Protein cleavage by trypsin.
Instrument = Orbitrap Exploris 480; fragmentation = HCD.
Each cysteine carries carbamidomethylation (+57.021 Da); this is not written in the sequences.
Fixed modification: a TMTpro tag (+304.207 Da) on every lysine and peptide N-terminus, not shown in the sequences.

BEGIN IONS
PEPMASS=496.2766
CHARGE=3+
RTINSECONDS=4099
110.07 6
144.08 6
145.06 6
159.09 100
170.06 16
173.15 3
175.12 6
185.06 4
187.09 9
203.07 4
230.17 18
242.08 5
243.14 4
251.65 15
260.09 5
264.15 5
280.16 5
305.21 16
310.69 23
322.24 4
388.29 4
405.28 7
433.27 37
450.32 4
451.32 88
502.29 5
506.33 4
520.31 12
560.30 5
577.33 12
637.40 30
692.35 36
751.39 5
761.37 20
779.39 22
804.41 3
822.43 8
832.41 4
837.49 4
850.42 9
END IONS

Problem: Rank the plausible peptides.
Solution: QSGDSAWK
Conf.: almost certain

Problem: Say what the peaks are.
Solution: 145.06 -> internal SG; 159.09 -> immonium W; 185.06 -> internal DS-H2O; 203.07 -> internal DS; 242.08 -> internal SGD-H2O; 260.09 -> internal SGD; 305.21 -> tag ion; 310.69 -> y2-NH3++; 405.28 -> a1; 433.27 -> b1; 451.32 -> y1; 502.29 -> b2-H2O; 520.31 -> b2; 560.30 -> b3-NH3; 577.33 -> b3; 637.40 -> y2; 692.35 -> b4; 751.39 -> a5; 761.37 -> b5-H2O; 779.39 -> b5; 822.43 -> a6; 832.41 -> b6-H2O; 850.42 -> b6

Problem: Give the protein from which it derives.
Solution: Titin (TTN, Q8WZ42), residues 31398 to 31405.

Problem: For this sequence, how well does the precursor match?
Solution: +0.5 ppm, based on a calculated m/z of 496.2764.